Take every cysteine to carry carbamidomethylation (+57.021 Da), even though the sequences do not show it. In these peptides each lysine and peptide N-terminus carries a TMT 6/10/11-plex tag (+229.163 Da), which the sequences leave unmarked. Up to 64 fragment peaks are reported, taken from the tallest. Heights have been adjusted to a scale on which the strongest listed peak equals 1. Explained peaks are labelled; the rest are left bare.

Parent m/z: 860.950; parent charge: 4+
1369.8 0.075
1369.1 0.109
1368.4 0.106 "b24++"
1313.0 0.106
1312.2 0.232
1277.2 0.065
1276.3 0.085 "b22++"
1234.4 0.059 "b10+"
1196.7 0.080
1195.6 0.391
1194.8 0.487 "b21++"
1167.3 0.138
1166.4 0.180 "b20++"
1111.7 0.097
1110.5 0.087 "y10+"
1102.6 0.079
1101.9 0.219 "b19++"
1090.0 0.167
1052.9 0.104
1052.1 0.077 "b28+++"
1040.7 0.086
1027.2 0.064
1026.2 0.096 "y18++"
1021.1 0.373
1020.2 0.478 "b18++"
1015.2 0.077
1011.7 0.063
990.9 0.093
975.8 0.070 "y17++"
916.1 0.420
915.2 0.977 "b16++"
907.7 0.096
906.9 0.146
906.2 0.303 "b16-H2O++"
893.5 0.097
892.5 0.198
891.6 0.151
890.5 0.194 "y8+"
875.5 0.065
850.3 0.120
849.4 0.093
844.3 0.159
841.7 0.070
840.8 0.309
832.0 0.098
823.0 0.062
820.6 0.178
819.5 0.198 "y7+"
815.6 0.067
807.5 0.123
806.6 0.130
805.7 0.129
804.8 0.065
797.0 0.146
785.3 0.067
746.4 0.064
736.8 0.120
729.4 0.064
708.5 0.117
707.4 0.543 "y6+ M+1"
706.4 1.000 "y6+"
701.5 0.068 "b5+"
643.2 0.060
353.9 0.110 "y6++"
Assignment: TTGIVMDS(+27.99)GDGVTHTVPIYEGYALPHAILR
ID confidence: 30%
Not ruled out: T(+27.99)TGIVMDSGDGVTHTVPIYEGYALPHAILR (25%); TT(+27.99)GIVMDSGDGVTHTVPIYEGYALPHAILR (25%)
Precursor neutral mass: 3439.771 Da

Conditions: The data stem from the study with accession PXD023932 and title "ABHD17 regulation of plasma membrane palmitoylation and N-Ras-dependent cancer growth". Taxon: Homo sapiens. Sample conditions: strain: OCI-AML3; material: cells. Digest: trypsin. Peptides were fragmented with CID. Fragment m/z values are accurate only to about 0.5.